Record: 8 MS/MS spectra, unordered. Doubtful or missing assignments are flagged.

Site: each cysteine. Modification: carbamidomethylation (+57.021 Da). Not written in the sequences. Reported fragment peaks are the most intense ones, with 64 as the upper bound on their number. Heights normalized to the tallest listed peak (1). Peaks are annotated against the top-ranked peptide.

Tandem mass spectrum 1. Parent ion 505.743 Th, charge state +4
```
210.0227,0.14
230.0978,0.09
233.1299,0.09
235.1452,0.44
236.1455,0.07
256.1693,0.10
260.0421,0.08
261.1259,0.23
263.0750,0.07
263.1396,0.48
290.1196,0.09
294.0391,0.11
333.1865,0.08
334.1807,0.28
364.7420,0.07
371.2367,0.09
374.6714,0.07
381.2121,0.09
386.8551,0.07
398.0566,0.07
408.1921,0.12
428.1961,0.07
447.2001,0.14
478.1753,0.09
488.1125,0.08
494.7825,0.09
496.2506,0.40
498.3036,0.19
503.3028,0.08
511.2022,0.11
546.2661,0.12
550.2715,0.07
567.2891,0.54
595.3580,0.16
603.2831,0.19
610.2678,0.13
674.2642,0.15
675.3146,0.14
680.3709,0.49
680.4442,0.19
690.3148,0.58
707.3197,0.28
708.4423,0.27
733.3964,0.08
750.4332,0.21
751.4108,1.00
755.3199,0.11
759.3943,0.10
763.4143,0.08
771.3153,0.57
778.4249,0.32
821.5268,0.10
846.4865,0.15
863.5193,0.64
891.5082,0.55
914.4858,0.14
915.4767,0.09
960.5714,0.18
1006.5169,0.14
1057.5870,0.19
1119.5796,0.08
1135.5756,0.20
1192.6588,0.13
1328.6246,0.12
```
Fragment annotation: 863.5193 (a8) | 771.3153 (y6) | 891.5082 (b8) | 778.4249 (b7) | 707.3197 (y6-CH4SO) | 750.4332 (a7) | 674.2642 (y5) | 447.2001 (y4-CH4SO) | 610.2678 (y5-CH4SO) | 511.2022 (y4) | 494.7825 (b9^2) | 371.2367 (b4)
Candidate: KGGKPYFIPCTPYGCM[Oxidation]K (good)
Protein match: C-1-tetrahydrofolate synthase, mitochondrial (MIS1, P09440)
Measured neutral mass: 2018.943 Da

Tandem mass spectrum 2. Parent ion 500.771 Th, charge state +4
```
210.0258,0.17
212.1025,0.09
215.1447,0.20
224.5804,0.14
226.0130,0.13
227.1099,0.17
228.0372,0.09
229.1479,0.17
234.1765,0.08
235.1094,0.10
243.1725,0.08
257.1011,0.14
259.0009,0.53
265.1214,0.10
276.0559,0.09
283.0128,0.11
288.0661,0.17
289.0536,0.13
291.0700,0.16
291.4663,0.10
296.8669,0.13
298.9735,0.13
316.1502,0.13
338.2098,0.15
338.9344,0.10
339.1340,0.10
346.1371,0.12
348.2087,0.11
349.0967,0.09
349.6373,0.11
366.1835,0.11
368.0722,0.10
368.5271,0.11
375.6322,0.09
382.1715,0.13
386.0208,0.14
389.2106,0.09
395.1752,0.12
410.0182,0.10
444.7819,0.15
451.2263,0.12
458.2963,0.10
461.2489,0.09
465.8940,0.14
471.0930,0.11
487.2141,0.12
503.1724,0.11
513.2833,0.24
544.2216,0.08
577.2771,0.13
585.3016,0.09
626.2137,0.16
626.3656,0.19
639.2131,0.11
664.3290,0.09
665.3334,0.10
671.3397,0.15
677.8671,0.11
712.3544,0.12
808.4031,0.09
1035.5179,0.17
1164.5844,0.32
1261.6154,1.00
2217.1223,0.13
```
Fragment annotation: 1261.6154 (y11) | 1164.5844 (y10) | 513.2833 (b4) | 626.3656 (b5) | 1035.5179 (y9) | 461.2489 (y8^2)
Candidate: NRLELIPENFIGEGSRR (good)
Protein match: Large ribosomal subunit protein mL50 (MRPL13, Q02204)
Measured neutral mass: 1999.055 Da

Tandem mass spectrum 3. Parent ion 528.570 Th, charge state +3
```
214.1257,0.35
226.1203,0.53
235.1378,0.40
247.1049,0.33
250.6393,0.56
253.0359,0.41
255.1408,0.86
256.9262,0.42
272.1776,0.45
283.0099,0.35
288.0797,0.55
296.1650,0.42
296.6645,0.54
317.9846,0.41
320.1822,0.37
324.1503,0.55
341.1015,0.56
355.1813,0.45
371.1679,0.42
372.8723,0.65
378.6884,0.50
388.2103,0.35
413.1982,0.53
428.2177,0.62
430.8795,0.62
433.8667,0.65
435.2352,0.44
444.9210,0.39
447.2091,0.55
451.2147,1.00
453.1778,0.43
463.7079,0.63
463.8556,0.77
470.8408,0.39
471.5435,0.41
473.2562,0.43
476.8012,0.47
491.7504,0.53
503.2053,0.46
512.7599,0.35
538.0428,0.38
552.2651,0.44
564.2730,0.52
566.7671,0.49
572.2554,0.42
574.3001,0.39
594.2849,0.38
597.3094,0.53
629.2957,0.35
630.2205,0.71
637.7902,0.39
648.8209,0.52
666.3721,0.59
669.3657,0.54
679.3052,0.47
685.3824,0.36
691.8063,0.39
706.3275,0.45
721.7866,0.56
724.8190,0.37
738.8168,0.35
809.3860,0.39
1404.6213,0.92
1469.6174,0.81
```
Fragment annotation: 288.0797 (b3) | 491.7504 (y9^2) | 648.8209 (y12^2) | 706.3275 (y13^2)
Candidate: GDDEANGATSFDRTK (tentative)
Measured neutral mass: 1582.688 Da

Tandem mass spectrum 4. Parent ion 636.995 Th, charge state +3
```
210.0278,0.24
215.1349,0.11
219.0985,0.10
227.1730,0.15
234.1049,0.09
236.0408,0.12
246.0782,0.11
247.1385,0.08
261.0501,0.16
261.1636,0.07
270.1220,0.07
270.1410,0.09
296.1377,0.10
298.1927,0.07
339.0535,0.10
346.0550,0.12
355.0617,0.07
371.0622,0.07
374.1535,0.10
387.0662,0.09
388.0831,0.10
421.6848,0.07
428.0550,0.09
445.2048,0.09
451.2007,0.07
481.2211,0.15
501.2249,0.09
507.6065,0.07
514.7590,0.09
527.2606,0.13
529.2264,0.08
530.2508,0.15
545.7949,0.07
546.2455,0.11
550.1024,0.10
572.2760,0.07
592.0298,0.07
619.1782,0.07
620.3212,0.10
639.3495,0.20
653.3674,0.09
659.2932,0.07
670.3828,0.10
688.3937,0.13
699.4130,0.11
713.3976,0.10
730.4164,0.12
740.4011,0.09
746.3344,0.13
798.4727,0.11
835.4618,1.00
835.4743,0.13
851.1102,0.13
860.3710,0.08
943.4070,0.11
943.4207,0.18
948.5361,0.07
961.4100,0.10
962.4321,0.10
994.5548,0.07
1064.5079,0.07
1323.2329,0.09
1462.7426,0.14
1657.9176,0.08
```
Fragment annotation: 835.4618 (y7) | 943.4207 (b9-H2O) | 530.2508 (b5) | 688.3937 (y6) | 746.3344 (b7) | 961.4100 (b9) | 670.3828 (y6-H2O) | 860.3710 (b8) | 948.5361 (y8) | 659.2932 (b6)
Candidate: APDFVESNTIFNLNTVK (good)
Protein match: Cytochrome c oxidase subunit 1 (COX1, P00401)
Measured neutral mass: 1907.963 Da

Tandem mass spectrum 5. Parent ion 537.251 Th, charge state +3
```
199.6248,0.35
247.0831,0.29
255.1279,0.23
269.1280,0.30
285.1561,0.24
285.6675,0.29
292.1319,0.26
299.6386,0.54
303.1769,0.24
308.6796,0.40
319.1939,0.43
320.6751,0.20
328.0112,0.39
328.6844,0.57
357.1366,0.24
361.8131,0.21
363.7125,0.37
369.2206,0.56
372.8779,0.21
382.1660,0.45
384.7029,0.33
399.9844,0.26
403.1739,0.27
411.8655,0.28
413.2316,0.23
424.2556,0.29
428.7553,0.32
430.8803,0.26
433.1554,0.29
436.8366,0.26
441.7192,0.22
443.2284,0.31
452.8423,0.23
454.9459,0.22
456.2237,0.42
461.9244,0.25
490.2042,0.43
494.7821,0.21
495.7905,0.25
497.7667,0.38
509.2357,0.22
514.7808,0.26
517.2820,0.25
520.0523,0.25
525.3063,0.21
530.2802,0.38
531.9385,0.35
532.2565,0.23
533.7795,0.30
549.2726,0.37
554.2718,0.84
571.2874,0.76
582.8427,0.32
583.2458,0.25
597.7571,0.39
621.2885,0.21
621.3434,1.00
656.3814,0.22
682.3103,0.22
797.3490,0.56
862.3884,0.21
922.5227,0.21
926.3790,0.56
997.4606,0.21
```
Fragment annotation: 571.2874 (b6) | 926.3790 (y8) | 797.3490 (y7) | 319.1939 (y3) | 682.3103 (y6) | 862.3884 (y8-CH4SO) | 997.4606 (b10-H2O)
Candidate: AKEAGNLEDSEM[Oxidation]TAK (good)
Protein match: Small ribosomal subunit protein mS43 (MRP1, P10662)
Measured neutral mass: 1608.731 Da

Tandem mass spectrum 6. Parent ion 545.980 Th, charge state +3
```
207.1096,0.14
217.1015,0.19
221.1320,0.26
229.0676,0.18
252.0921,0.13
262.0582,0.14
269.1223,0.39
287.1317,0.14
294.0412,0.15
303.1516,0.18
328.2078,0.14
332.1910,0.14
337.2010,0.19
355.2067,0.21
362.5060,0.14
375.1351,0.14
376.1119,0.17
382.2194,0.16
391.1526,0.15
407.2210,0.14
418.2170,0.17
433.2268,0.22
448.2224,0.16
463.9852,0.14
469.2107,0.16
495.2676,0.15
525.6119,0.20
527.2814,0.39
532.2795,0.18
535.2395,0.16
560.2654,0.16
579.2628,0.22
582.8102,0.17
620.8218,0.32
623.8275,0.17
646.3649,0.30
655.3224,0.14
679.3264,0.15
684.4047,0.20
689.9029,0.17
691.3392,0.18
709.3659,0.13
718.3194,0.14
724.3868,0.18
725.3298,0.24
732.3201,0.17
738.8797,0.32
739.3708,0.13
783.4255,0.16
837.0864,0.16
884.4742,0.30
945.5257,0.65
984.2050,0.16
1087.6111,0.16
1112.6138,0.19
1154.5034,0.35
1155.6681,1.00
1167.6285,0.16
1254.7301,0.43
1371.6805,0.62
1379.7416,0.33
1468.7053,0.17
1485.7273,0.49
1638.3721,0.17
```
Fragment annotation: 1155.6681 (y10) | 945.5257 (y8) | 1254.7301 (y11) | 269.1223 (b3) | 684.4047 (y12^2)
Candidate: GPNIVPLPIREAMTK (good)
Protein match: Small ribosomal subunit protein uS19m (RSM19, P53733)
Measured neutral mass: 1634.918 Da

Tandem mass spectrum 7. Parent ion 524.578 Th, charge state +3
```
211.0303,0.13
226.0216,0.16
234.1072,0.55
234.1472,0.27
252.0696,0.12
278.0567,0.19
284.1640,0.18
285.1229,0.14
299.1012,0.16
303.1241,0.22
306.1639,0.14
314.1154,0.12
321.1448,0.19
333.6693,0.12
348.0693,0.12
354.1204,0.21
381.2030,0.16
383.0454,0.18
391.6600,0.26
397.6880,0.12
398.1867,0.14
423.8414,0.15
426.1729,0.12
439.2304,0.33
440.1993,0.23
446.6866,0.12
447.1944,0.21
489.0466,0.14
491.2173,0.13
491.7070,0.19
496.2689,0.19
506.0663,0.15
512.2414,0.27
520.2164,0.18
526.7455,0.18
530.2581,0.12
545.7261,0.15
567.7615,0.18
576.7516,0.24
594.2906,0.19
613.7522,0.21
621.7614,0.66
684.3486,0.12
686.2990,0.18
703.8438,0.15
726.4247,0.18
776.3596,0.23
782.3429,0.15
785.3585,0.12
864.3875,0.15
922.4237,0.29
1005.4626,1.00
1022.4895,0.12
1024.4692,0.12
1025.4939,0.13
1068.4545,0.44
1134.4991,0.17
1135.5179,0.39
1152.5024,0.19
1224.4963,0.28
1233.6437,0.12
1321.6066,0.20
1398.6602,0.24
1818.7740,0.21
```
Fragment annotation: 1005.4626 (b9-H2O) | 234.1072 (y2) | 922.4237 (b8) | 512.2414 (b9^2) | 576.7516 (b10^2) | 776.3596 (b7-H2O) | 303.1241 (y3-H2O) | 1321.6066 (b12-NH3) | 321.1448 (y3) | 1152.5024 (b10) | 567.7615 (b10-H2O^2) | 686.2990 (int PTEQTE) | 1134.4991 (b10-H2O) | 397.6880 (b7^2)
Candidate: LESHPTEQTEVSSQ (good)
Protein match: Large ribosomal subunit protein mL67 (MHR1, Q06630)
Measured neutral mass: 1570.712 Da

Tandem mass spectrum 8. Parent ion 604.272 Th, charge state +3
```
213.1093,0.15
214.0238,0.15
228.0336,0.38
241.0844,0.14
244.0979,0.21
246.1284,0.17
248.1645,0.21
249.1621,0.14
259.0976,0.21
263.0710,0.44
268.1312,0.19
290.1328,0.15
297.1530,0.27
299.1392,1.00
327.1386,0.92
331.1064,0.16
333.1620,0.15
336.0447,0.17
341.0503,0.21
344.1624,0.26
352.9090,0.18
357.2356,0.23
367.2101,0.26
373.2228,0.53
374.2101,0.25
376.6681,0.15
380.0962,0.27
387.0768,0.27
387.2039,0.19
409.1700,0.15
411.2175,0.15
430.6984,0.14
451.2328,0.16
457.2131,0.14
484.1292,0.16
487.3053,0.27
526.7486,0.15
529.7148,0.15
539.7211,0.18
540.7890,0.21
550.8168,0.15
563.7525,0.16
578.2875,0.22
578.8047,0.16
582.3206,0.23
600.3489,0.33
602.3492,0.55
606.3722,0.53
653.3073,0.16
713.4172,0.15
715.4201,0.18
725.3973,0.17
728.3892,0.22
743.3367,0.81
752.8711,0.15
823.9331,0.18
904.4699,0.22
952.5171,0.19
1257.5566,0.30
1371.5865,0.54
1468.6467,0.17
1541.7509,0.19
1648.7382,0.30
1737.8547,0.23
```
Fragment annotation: 299.1392 (a2) | 327.1386 (b2) | 1371.5865 (y11) | 1257.5566 (y10) | 248.1645 (y2)
Candidate: YYINNEEDCAYKTK (good)
Protein match: Tricalbin-1 (TCB1, Q12466)
Measured neutral mass: 1809.794 Da

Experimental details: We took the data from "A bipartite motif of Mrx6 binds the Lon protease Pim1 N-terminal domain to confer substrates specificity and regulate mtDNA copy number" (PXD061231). Origin (species): Saccharomyces cerevisiae. Proteolytic enzyme: trypsin. MS/MS acquired on impact II. Note that fragments of known charge are reported as if singly charged.